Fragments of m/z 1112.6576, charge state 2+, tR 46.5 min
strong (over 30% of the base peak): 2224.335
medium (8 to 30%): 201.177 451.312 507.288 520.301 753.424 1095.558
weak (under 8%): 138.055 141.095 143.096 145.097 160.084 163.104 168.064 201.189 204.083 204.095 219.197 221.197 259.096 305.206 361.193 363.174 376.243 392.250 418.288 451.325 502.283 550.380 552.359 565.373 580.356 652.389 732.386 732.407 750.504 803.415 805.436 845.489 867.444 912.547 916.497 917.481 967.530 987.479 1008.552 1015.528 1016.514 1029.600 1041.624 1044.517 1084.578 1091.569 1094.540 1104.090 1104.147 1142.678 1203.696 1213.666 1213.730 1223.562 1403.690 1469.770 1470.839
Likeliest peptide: [iTRAQ8plex]-SQPDLAILAVNTFVK[iTRAQ8plex]
Posterior probability: 0.99
Other possibilities: none found
Modified residues: an iTRAQ 8-plex tag on the N-terminus and an iTRAQ 8-plex tag on K15
Cleavages seen: 10 of 14
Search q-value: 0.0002
What each peak is:
392.250	b1
451.312	y1
502.283	b2-H2O
520.301	b2
550.380	y2
732.386	b4
912.547	y5
916.497	b6
1029.600	b7
1104.147	p-NH3²⁺
1142.678	b8
1213.730	b9
2224.335	p

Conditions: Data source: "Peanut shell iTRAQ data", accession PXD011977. The sample derives from Arachis hypogaea. Experimental condition: run type: fraction series; material: shell; extract: high-pH reversed-phase peptide fraction; itraq channels: mixed treatment conditions. Proteolysis was carried out with trypsin. Instrument | TripleTOF 5600.